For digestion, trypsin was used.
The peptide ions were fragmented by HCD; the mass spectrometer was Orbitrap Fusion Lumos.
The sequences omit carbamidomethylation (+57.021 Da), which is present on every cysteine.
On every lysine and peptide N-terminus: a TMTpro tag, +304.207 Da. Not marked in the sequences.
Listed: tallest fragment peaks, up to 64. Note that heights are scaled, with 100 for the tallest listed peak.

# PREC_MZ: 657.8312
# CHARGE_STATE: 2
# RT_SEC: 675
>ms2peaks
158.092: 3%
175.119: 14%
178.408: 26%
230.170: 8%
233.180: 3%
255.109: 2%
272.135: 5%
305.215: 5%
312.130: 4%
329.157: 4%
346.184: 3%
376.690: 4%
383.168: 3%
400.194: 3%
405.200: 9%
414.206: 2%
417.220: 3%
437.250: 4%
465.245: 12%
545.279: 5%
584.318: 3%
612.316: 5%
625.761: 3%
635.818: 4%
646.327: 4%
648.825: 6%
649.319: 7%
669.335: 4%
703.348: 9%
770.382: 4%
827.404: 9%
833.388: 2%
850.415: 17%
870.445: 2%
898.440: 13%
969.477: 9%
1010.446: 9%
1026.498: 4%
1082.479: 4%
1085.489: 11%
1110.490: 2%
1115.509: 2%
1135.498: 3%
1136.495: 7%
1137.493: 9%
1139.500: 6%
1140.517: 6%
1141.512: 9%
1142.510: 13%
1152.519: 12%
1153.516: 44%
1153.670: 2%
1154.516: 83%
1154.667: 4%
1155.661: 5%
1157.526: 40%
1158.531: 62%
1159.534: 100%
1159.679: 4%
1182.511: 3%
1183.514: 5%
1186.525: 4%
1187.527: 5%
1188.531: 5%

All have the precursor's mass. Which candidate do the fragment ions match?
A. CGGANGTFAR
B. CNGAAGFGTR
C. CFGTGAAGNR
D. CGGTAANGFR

C; CFGTGAAGNR.

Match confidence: very high
Identified fragments:
y1+ 175.119
y3+ 346.184
y4+ 417.220
y6+ 545.279
y7+ 646.327
y8+ 703.348
y9+ 850.415
b1+ 465.245
b2+ 612.316
b3+ 669.335
b4+ 770.382
b5+ 827.404
b6+ 898.440
b7+ 969.477
b8+ 1026.498
y1-NH3+ 158.092
y2-NH3+ 272.135
y3-NH3+ 329.157
y4-NH3+ 400.194
y9-NH3+ 833.388
a1+ 437.250
a2+ 584.318
a6+ 870.445
parent-H2O++ 648.825
parent-NH3++ 649.319
tag ion 305.215